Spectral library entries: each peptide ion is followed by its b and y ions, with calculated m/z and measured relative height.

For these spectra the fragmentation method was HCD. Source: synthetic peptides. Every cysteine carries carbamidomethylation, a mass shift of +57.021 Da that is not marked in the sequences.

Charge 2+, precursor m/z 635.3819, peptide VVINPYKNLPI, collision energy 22
pic 229.155 intensité 10000 y2
pic 1041.609 intensité 7700 b9
pic 844.493 intensité 2600 y7
pic 199.144 intensité 1600 b2
pic 536.313 intensité 1400 y9++
pic 958.536 intensité 1400 y8
pic 426.271 intensité 1100 b4
pic 569.835 intensité 900 b10++
pic 312.228 intensité 700 b3
pic 1071.620 intensité 700 y9
pic 928.525 intensité 600 b8
pic 422.750 intensité 500 y7++
pic 479.771 intensité 500 y8++
pic 521.308 intensité 500 b9++
pic 342.239 intensité 200 y3
pic 464.766 intensité 200 b8++
pic 584.377 intensité 100 y5
pic 814.482 intensité 100 b7

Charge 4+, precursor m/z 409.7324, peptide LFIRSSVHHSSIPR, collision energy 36
pic 559.320 intensité 10000 y5
pic 348.693 intensité 3000 y6++
pic 472.288 intensité 2800 y4
pic 696.379 intensité 2800 y6
pic 272.172 intensité 1801 y2
pic 175.119 intensité 1600 y1
pic 508.279 intensité 600 y13+++
pic 459.257 intensité 500 y12+++
pic 385.256 intensité 400 y3
pic 261.160 intensité 300 b2
pic 539.301 intensité 300 b9++
pic 553.789 intensité 200 y10++
pic 803.477 intensité 200 b7
pic 833.438 intensité 200 y7
pic 940.536 intensité 100 b8

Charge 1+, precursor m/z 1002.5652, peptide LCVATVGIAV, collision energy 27
pic 701.365 intensité 10000 b7
pic 814.449 intensité 9585 b8
pic 644.344 intensité 8960 b6
pic 885.486 intensité 8125 b9
pic 444.228 intensité 7915 b4
pic 545.275 intensité 7915 b5
pic 373.190 intensité 5210 b3
pic 274.122 intensité 3125 b2

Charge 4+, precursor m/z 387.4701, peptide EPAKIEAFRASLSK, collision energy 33
pic 440.256 intensité 10000 y8++
pic 234.145 intensité 7598 y2
pic 147.113 intensité 6899 y1
pic 504.777 intensité 6401 y9++
pic 561.319 intensité 4800 y10++
pic 404.737 intensité 3501 y7++
pic 417.247 intensité 1200 y11+++
pic 879.505 intensité 1100 y8
pic 331.203 intensité 900 y6++
pic 347.229 intensité 900 y3
pic 440.926 intensité 900 y12+++
pic 1008.547 intensité 900 y9
pic 434.261 intensité 800 y4
pic 808.468 intensité 700 y7
pic 625.367 intensité 600 y11++
pic 661.399 intensité 600 y6
pic 473.277 intensité 300 y13+++
pic 443.737 intensité 200 b8++
pic 660.885 intensité 200 y12++
pic 1121.631 intensité 200 y10

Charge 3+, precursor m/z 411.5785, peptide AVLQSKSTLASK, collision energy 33
pic 821.473 intensité 10000 y8
pic 234.145 intensité 9365 y2
pic 171.113 intensité 8354 b2
pic 606.346 intensité 6963 y6
pic 531.811 intensité 6582 y10++
pic 305.182 intensité 5825 y3
pic 147.113 intensité 5698 y1
pic 418.266 intensité 2913 y4
pic 475.269 intensité 2532 y9++
pic 519.314 intensité 2405 y5
pic 734.441 intensité 2405 y7
pic 411.240 intensité 2025 y8++
pic 949.531 intensité 1266 y9
pic 581.346 intensité 759 y11++
pic 367.724 intensité 633 y7++
pic 499.287 intensité 633 b5
pic 284.197 intensité 380 b3
pic 412.255 intensité 380 b4
pic 500.295 intensité 253 b10++

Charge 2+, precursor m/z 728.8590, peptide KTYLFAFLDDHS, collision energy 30
pic 951.421 intensité 10000 y8
pic 804.352 intensité 8304 y7
pic 243.109 intensité 7359 y2
pic 733.315 intensité 6797 y6
pic 358.136 intensité 6041 y3
pic 1227.568 intensité 6041 y10
pic 230.150 intensité 4719 b2
pic 473.163 intensité 4530 y4
pic 586.247 intensité 4530 y5
pic 1328.616 intensité 4530 y11
pic 1064.505 intensité 4152 y9
pic 506.297 intensité 3963 b4
pic 1214.609 intensité 3210 b10
pic 653.366 intensité 3021 b5
pic 676.338 intensité 3021 b11++
pic 724.403 intensité 2643 b6
pic 393.213 intensité 1887 b3
pic 1099.582 intensité 1699 b9
pic 871.471 intensité 1321 b7
pic 984.555 intensité 755 b8

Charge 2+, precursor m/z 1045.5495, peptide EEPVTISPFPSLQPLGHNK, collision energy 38
pic 665.373 intensité 10000 y6
pic 1090.600 intensité 3899 y10
pic 259.092 intensité 3000 b2
pic 1334.722 intensité 2400 y12
pic 455.236 intensité 1899 y4
pic 1421.754 intensité 1801 y13
pic 356.145 intensité 1100 b3
pic 398.215 intensité 1100 y3
pic 261.156 intensité 1000 y2
pic 556.261 intensité 600 b5
pic 1237.669 intensité 600 y11
pic 545.804 intensité 500 y10++
pic 906.516 intensité 500 y8
pic 993.548 intensité 500 y9
pic 568.320 intensité 400 y5
pic 793.432 intensité 300 y7
pic 1534.838 intensité 300 y14
pic 619.338 intensité 200 y11++
pic 669.345 intensité 200 b6
pic 711.380 intensité 200 y13++
pic 1635.863 intensité 200 b15

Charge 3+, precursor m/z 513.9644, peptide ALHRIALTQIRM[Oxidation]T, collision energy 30
pic 678.382 intensité 10000 y11++
pic 331.708 intensité 6001 b6++
pic 536.286 intensité 3301 y4
pic 664.345 intensité 3101 y5
pic 765.392 intensité 3101 y6
pic 388.250 intensité 3000 b7++
pic 296.190 intensité 2900 b5++
pic 662.410 intensité 2700 b6
pic 775.494 intensité 1899 b7
pic 423.202 intensité 1600 y3
pic 478.288 intensité 1600 b4
pic 609.853 intensité 1500 y10++
pic 185.128 intensité 1300 b2
pic 239.648 intensité 1300 b4++
pic 438.774 intensité 1200 b8++
pic 502.804 intensité 1100 b9++
pic 383.200 intensité 900 y6++
pic 734.924 intensité 900 y12++
pic 120.066 intensité 800 y1
pic 591.373 intensité 800 b5
pic 878.476 intensité 800 y7
pic 322.187 intensité 600 b3
pic 637.396 intensité 600 b11++
pic 949.514 intensité 600 y8
pic 710.914 intensité 400 b12++
pic 332.676 intensité 300 y5++
pic 876.541 intensité 300 b8
pic 1004.600 intensité 300 b9
pic 267.101 intensité 200 y2

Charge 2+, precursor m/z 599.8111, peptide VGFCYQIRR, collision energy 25
pic 175.119 intensité 10000 y1
pic 1024.503 intensité 8901 b8
pic 550.277 intensité 3999 y8++
pic 1042.525 intensité 3601 y7
pic 521.766 intensité 2800 y7++
pic 448.232 intensité 1801 y6++
pic 304.166 intensité 1200 b3
pic 464.196 intensité 1000 b4
pic 735.426 intensité 1000 y5
pic 755.318 intensité 900 b6
pic 157.097 intensité 800 b2
pic 572.363 intensité 800 y4
pic 868.402 intensité 700 b7
pic 331.220 intensité 600 y2
pic 627.260 intensité 600 b5
pic 444.304 intensité 500 y3
pic 895.457 intensité 500 y6

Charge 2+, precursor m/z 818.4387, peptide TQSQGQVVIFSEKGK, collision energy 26
pic 703.886 intensité 10000 y13++
pic 230.114 intensité 7500 b2
pic 695.372 intensité 7500 y6
pic 1406.764 intensité 7500 y13
pic 808.456 intensité 5000 y7
pic 907.525 intensité 5000 y8
pic 1006.593 intensité 5000 y9
pic 1191.673 intensité 5000 y11
pic 548.304 intensité 2500 y5